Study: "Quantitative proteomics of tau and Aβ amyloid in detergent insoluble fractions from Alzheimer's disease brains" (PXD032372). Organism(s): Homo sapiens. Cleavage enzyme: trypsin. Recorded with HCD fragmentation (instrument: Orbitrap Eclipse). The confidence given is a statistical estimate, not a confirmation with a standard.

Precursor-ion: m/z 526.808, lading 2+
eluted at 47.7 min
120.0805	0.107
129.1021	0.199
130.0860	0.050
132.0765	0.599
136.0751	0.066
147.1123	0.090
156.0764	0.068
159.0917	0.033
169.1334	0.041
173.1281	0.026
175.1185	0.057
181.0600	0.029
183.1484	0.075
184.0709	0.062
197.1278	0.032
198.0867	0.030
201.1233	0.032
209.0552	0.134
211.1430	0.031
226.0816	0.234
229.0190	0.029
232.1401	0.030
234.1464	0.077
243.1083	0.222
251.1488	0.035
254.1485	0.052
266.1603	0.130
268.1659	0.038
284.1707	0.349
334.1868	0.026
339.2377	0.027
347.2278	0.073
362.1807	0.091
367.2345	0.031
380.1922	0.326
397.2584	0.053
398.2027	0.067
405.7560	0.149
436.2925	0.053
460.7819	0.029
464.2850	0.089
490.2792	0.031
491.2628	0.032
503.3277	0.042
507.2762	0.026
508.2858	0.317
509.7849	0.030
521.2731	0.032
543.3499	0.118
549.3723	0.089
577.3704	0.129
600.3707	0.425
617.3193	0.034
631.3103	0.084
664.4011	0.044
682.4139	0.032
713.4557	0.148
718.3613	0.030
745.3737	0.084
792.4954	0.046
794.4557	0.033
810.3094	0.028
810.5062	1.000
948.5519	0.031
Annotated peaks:
y1-H2O 129.1021
y1-NH3 130.0860
y1 147.1123
b2-NH3 226.0816
y2 234.1464
b2 243.1083
int GPV 254.1485
int PLG 268.1659
y3 347.2278
int LGPV 367.2345
y8(2+) 405.7560
y9-H2O(2+) 460.7819
int PLGPV 464.2850
y5 543.3499
int PLGPVL 577.3704
y6 600.3707
y7 713.4557
y8-H2O 792.4954
y8 810.5062
Peptide matches:
1) NQPLGPVLSK (confident)
Calculated mass: 1051.6026 Da; Share of listed intensity explained: 47%; Bond coverage: 7 of 9; Protein match: SHC-transforming protein 3 (SHC3, Q92529); Protein positions: 462-471; Neutral mass: 1051.601 Da; Residues the ladder does not order: N1-Q2, P6-V7